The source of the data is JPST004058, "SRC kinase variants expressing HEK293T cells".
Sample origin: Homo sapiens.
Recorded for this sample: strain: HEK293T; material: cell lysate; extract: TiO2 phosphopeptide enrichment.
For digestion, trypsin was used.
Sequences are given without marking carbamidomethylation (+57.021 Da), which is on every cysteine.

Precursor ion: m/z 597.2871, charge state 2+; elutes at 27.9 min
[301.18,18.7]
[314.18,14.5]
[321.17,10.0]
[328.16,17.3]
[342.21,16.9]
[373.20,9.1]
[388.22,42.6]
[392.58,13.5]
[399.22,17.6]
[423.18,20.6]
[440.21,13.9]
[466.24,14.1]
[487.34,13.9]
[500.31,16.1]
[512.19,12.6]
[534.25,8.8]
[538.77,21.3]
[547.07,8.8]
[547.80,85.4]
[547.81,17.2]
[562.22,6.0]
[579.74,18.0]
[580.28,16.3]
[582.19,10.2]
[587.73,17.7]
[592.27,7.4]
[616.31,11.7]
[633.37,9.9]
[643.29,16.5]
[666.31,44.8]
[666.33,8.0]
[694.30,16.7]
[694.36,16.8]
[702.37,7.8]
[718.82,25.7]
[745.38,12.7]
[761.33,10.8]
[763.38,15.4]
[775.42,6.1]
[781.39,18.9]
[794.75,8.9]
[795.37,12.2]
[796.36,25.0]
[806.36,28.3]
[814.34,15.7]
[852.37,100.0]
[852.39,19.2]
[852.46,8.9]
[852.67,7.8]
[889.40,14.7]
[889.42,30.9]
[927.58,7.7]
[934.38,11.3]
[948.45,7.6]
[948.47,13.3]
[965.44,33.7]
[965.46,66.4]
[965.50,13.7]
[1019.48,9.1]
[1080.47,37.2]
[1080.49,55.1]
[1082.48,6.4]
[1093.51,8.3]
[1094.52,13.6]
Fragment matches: 342.21 b3, 388.22 y4, 399.22 b4, 534.25 y5-NH3, 643.29 b6, 666.31 y6, 806.36 b7, 852.37 y8, 965.46 y9, 1080.49 y10
Ranked matches: {"LDLGEDYPSGK": 0.99}
Modified residues: none | Monoisotopic mass: 1192.5612 Da | Precursor error: -1.3 ppm | Share of listed intensity explained: 32% | Bonds covered: 7 of 10 | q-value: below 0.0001 | Observed mass: 1192.560 Da